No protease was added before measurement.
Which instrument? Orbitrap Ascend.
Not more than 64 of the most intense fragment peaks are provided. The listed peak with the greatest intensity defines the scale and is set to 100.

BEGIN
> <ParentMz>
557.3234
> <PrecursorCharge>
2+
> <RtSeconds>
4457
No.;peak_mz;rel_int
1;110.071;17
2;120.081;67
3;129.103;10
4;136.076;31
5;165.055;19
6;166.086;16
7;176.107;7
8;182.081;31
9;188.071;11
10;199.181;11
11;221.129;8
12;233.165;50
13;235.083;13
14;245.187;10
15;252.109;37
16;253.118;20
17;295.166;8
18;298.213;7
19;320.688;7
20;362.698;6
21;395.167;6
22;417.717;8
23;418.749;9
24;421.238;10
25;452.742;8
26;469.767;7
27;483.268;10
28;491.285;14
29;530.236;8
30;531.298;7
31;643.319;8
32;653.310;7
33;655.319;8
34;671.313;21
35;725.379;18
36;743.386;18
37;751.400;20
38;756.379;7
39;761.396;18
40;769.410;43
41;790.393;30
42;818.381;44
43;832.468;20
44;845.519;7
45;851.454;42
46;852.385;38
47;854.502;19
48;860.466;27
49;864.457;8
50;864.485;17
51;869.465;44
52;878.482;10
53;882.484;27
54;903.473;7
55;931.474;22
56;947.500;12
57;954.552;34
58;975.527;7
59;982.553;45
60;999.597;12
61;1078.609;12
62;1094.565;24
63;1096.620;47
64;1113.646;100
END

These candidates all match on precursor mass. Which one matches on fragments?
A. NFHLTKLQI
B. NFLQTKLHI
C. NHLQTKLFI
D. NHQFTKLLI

NHQFTKLLI (D). Compare the matched b and y ions: 3 for A, 2 for B, 3 for C and 6 for D.

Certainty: 98%
Annotation: {"precursor": 1113.646, "Imm-F": 120.081, "b8": 982.553, "b7": 869.465, "b7-H2O": 851.454, "b2": 252.109, "a8": 954.552, "Imm-H": 110.071, "b2-NH3": 235.083, "y8": 999.597, "y2": 245.187, "b8-NH3²⁺": 483.268, "y7-NH3": 845.519, "b6": 756.379}
Another precursor seems to contribute: FIAEHGYLY [z=2] - y1 182.081, y2 295.166, b6 655.319, b7 818.381, y7 852.385, b8 931.474